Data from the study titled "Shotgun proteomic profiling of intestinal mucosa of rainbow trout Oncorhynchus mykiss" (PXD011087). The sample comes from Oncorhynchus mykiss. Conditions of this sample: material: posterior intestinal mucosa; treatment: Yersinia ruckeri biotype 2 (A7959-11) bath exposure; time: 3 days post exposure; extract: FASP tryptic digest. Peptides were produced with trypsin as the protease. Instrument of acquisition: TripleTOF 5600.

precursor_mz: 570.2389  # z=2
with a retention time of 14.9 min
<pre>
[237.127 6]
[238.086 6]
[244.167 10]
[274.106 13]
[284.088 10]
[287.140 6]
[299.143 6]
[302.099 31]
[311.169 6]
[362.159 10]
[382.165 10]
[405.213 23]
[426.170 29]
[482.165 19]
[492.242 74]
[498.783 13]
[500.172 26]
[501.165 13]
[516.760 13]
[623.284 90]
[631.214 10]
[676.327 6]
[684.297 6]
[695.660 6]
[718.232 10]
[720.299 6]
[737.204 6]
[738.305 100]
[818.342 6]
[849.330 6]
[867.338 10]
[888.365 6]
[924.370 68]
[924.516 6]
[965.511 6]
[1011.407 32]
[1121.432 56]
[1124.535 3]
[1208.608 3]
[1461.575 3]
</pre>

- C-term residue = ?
  Arginine, symbol R.

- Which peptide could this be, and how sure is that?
  #1 QSGEDMSTER | 99%

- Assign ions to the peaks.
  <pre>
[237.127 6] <unknown>
[238.086 6] <unknown>
[244.167 10] <unknown>
[274.106 13] <internal-SGE>
[284.088 10] <internal-GED-H2O>
[287.140 6] <y(2)-NH3>
[299.143 6] <unknown>
[302.099 31] <internal-GED>
[311.169 6] <unknown>
[362.159 10] <unknown>
[382.165 10] <unknown>
[405.213 23] <y(3)>
[426.170 29] <unknown>
[482.165 19] <unknown>
[492.242 74] <y(4)>
[498.783 13] <unknown>
[500.172 26] <b(5)-NH3>
[501.165 13] <unknown>
[516.760 13] <unknown>
[623.284 90] <y(5)>
[631.214 10] <b(6)-NH3>
[676.327 6] <unknown>
[684.297 6] <unknown>
[695.660 6] <unknown>
[718.232 10] <b(7)-NH3>
[720.299 6] <y(6)-H2O>
[737.204 6] <unknown>
[738.305 100] <y(6)>
[818.342 6] <unknown>
[849.330 6] <y(7)-H2O>
[867.338 10] <y(7)>
[888.365 6] <unknown>
[924.370 68] <y(8)>
[924.516 6] <unknown>
[965.511 6] <unknown>
[1011.407 32] <y(9)>
[1121.432 56] <unknown>
[1124.535 3] <unknown>
[1208.608 3] <unknown>
[1461.575 3] <unknown>
</pre>

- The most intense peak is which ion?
  At m/z 738.305 the ion is y(6), which denotes the last 6 residues (DMSTER), charge 1+.